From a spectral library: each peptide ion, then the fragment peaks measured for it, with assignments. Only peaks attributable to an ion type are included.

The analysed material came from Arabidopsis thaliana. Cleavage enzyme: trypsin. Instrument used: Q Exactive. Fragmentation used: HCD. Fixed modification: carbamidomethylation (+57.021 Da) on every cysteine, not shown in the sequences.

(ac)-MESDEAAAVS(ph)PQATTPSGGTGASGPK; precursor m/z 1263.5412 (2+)
244.1657	73 y2
301.1870	152 y3
303.1011	68 b2
314.0981	47 internal-ESD-H2O
332.1081	93 internal-ESD
388.2194	120 y4
390.1334	70 b3
403.1459	58 internal-SDEA
459.2574	48 y5
461.1490	92 internal-ESDE
487.1499	76 b4-H2O
505.1601	92 b4
516.2772	120 y6
616.1931	63 b5-H2O
634.2025	387 b5
674.3495	60 y8
687.2296	56 b6-H2O
705.2395	675 b6
731.3693	101 y9
741.8661	39 y17-H3PO4++
758.2683	56 b7-H2O
776.2766	699 b7
791.3983	68 y18-H3PO4++
826.9150	68 y19-H3PO4++
847.3141	495 b8
862.4370	62 y20-H3PO4++
897.4415	63 y11-H2O
897.9567	45 y21-H3PO4++
911.4231	58 y20++
915.4531	1000 y11
946.3825	163 b9
1016.5027	430 y12
1112.4645	57 b11-H3PO4
1117.5461	275 y13
1188.5869	191 y14
1214.5503	240 parent-H3PO4++
1240.5215	53 b12-H3PO4
1311.5541	99 b13-H3PO4
1316.6500	61 y15
1395.6880	52 y16-H2O
1409.5260	41 b13
1410.5350	42 b13 13C
1413.7019	448 y16
1482.7194	223 y17-H3PO4
1513.6495	50 b15-H3PO4
1562.6860	146 y17-H2O
1580.6978	462 y17
1652.8256	128 y19-H3PO4
1679.7644	132 y18
1723.8634	53 y20-H3PO4
1750.8022	172 y19
1821.8352	70 y20
Conf.: 0.99

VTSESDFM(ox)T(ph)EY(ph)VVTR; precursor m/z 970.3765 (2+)
173.1283	292 a2
175.1187	423 y1
183.1123	233 b2-H2O
189.0863	180 internal-TS
199.0712	128 internal-SE-H2O
201.1233	747 b2
217.0822	323 internal-SE
270.1444	464 b3-H2O
276.1679	521 y2
375.2351	592 y3
399.1869	247 b4-H2O
417.1953	175 b4
419.1389	152 internal-SESD
474.3030	798 y4
587.7132	117 y8++
601.2440	141 b6-H2O
612.2620	253 y9-H3PO4++
619.2534	211 b6
661.2472	147 y9++
717.3333	601 y5
762.2806	168 y11++
766.3193	117 b7
821.3259	283 y13-H3PO4++
846.3745	425 y6
861.3066	201 y13-H2O++
870.3154	384 y13++
871.8511	210 y14-H3PO4++
920.8365	204 y14++
921.3859	1000 parent-H3PO4++
929.4139	916 y7-H3PO4
961.3672	441 parent-H2O++
1027.3876	327 y7
1076.4503	415 y8-H3PO4
1174.4279	371 y8
1223.5219	356 y9-H3PO4
1321.4998	375 y9
1338.5363	165 y10-H3PO4
1339.5433	180 y10-H3PO4 13C
1425.5714	245 y11-H3PO4
1436.5217	329 y10
1523.5511	488 y11
1739.6282	121 y13
Conf.: 0.99